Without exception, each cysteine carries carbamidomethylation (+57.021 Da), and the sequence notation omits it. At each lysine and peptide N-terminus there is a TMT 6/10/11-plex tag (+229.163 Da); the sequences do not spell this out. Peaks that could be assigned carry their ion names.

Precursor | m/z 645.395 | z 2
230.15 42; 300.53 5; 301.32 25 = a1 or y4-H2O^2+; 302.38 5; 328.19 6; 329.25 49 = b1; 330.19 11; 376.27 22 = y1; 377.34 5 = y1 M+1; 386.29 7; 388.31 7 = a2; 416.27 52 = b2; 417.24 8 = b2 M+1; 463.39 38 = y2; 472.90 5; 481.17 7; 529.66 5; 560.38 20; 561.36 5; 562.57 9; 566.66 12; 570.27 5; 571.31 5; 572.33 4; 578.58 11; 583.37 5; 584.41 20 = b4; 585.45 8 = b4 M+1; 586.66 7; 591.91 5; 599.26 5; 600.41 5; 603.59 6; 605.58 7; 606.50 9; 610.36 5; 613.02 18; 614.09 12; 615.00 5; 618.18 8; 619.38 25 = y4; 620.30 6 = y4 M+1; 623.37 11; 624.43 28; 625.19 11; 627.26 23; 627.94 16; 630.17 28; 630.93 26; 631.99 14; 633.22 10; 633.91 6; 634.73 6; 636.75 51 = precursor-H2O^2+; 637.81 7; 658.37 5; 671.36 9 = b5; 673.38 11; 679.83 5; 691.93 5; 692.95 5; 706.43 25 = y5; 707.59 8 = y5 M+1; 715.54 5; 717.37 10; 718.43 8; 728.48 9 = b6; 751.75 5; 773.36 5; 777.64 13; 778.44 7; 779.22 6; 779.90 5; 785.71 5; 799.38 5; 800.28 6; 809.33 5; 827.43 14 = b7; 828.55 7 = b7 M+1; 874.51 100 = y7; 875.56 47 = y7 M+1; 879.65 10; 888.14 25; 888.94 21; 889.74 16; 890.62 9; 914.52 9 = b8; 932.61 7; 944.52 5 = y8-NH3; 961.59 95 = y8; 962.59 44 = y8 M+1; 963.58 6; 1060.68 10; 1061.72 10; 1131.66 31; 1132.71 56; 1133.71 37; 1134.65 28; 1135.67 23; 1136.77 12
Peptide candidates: {"VSPASGVSK": 0.99}
Modified residues: only the fixed ones; Molecular formula: C51[13C]8H102N12[15N]2O17; Calculated mass: 1288.7756 Da; Intensity explained: 44%; Bonds covered: 7 of 8; Source protein: Transcription termination factor 2 (TTF2, Q9UNY4); Organism: Homo sapiens; Measured neutral mass: 1288.775 Da

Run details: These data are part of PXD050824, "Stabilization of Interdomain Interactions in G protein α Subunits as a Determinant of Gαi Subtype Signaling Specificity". Biological source: Homo sapiens. For digestion, trypsin was used. Precursors were fragmented using CID; instrument: Orbitrap Fusion. Fragment m/z values are accurate only to about 0.5.